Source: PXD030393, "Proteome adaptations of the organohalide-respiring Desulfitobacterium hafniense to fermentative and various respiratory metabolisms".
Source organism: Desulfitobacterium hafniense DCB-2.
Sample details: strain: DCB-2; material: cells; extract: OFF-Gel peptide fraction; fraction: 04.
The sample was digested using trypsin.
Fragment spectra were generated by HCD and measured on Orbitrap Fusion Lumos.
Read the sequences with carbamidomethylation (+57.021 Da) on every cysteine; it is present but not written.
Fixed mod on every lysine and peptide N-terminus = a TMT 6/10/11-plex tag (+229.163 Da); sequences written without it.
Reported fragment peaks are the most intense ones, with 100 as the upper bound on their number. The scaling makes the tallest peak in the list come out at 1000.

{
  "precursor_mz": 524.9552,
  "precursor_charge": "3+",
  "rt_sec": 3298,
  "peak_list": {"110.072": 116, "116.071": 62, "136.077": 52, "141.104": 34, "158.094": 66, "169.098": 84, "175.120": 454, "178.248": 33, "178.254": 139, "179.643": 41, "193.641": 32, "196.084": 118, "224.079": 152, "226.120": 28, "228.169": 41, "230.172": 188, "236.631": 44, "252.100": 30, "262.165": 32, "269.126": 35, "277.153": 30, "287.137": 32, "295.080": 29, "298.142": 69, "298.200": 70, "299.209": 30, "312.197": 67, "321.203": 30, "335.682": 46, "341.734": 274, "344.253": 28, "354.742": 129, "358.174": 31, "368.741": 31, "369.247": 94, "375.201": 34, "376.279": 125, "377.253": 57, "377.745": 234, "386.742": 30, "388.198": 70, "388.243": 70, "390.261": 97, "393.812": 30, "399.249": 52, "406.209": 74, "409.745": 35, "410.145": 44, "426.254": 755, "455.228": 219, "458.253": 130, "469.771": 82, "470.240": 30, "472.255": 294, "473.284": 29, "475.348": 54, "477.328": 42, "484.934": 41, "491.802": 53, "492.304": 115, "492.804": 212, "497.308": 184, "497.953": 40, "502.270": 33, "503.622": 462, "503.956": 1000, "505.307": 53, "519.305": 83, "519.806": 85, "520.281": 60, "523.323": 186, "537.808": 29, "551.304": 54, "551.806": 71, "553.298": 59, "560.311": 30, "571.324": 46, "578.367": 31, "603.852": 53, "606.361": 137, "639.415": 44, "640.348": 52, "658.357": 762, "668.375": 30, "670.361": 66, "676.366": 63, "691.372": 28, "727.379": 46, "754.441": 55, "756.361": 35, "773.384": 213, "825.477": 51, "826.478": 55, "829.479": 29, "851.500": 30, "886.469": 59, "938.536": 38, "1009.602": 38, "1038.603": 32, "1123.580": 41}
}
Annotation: 175.120 = y1 +R | 375.201 = y3 +AE | 472.255 = y4 +P | 236.631 = y4 2+ | 571.324 = y5 +V | 658.357 = y6 +S | 773.384 = y7 +N[+0.9840] | 886.469 = y8 +I | 193.641 = b1 2+ +R | 458.253 = b6 2+ | 551.304 = b8 2+ +SV | 158.094 = y1-NH3 | 287.137 = y2-NH3 | 358.174 = y3-NH3 | 455.228 = y4-NH3 | 640.348 = y6-H2O | 756.361 = y7-NH3 | 1123.580 = y11-CH4SO | 523.323 = b3-NH3 | 262.165 = b3-NH3 2+ | 670.361 = b4-NH3 | 335.682 = b4-NH3 2+ | 851.500 = b6-CH4SO | 938.536 = b7-CH4SO | 503.622 = prec-CH4SO 3+ | 298.142 = int PAE | 230.172 = tag ion | 551.806 = b8 2+ isotope
Suggested sequence: RPGM[+15.9949]IN[+0.9840]SVPAER
Probability correct: 55%
Close rivals: RP[+15.9949]GMIN[+0.9840]SVPAER 40%
Taxon: Desulfitobacterium hafniense